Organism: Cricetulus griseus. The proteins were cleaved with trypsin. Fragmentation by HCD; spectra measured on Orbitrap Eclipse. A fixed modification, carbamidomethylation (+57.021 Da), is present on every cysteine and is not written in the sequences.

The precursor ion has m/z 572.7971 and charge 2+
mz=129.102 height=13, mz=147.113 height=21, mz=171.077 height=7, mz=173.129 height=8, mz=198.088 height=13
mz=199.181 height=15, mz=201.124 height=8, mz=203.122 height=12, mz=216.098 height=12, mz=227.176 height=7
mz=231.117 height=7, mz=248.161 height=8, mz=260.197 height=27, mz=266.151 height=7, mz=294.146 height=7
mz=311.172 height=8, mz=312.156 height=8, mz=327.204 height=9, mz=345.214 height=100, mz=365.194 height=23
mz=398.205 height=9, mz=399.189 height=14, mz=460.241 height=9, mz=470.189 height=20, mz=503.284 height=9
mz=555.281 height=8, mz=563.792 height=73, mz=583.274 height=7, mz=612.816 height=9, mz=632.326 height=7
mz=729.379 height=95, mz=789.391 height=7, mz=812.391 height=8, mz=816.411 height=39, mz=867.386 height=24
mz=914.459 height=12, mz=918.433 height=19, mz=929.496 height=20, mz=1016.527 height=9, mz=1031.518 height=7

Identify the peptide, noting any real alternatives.
QSLSPEQDIK (very high)

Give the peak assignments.
y1+ 147.113 | y2+ 260.197 | y4+ 503.284 | y5+ 632.326 | y6+ 729.379 | y6++ 365.194 | y7+ 816.411 | y8+ 929.496 | y9+ 1016.527 | b2+ 216.098 | y1-H2O+ 129.102 | b2-H2O+ 198.088 | b3-H2O+ 311.172 | b3-NH3+ 312.156 | b4-H2O+ 398.205 | b4-NH3+ 399.189 | b8-H2O+ 867.386 | p-H2O++ 563.792 | internal-SL-CO 173.129 | internal-SL 201.124 | internal-PEQD 470.189 | internal-PEQDI 583.274

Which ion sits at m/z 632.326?
Assignment for m/z 632.326: y5+, i.e. the last 5 residues (EQDIK), charge 1+.